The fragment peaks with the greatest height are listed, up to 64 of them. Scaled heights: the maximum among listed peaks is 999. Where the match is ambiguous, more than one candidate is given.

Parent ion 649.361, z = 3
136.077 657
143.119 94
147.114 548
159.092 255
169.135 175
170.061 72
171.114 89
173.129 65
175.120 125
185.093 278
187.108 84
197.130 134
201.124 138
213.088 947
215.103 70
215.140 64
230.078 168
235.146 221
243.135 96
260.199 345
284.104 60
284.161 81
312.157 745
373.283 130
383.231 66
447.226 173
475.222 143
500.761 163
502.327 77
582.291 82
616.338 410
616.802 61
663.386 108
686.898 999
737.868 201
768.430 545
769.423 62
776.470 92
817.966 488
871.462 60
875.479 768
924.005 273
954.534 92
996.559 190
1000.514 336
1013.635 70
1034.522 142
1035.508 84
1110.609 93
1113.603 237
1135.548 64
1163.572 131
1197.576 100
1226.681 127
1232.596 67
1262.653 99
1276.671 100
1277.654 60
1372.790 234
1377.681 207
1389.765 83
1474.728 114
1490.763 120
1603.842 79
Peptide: VPDVYPFDRLEIELLK
How sure: 99%
Elemental formula: C92H144N20O26
Calculated mass: 1945.0561 Da
Explained intensity: 63%
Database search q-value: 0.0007
Precursor neutral mass: 1945.061 Da
Fragment matches: 136.08 immonium Y; 147.11 y1; 169.14 a2; 185.09 int. PD-CO; 187.11 int. DV-CO; 197.13 b2; 213.09 int. PD; 215.10 int. DV; 215.14 int. LE-CO; 243.14 int. LE; 260.20 y2; 284.16 a3; 312.16 b3; 373.28 y3; 475.22 int. PDVY; 502.33 y4; 616.34 y15^3; 686.90 y11^2; 768.43 y12^2; 817.97 y13^2; 875.48 y14^2; 924.01 y15^2; 1013.64 y8; 1372.79 y11

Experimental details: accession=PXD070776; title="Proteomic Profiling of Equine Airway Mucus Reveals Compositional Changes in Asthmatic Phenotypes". Taxon: Equus caballus. Conditions of this sample: material: airway mucus from bronchoalveolar lavage fluid; extract: Alcian Blue precipitated mucus pellet, FASP tryptic digest. The digestion used trypsin. For these measurements the instrument was Q Exactive HF and fragmentation was done by HCD.